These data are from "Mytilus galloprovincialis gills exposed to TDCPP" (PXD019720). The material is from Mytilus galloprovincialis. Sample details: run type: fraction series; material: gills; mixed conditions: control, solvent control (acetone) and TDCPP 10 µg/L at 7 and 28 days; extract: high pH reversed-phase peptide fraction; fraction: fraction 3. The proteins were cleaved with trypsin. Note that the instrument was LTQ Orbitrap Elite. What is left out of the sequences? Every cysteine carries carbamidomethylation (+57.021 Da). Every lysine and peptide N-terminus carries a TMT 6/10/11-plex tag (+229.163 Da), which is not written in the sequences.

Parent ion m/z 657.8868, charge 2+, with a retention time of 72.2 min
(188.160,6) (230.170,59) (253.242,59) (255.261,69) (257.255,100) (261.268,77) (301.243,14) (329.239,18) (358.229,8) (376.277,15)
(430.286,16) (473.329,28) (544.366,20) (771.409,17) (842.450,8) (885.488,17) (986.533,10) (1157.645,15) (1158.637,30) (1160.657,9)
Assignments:
ion	m/z
y1	376.277
y2	473.329
y3	544.366
y6	885.488
y7	986.533
b1	329.239
b2	430.286
b5	771.409
b6	842.450
a1	301.243
cleaved tag	230.170
Proposed peptide: VTPEDAPK
ID confidence: 99%
Other possibilities: none
Chemical formula: C53[13C]8H101N11[15N]2O18
Calculated mass: 1313.7597 Da
Bond coverage: 5 of 7
Protein match: Importin N-terminal domain-containing protein (MGAL_10B008018, A0A8B6EVV6)
Location: 710-717
Order not shown by the fragments: P3-D5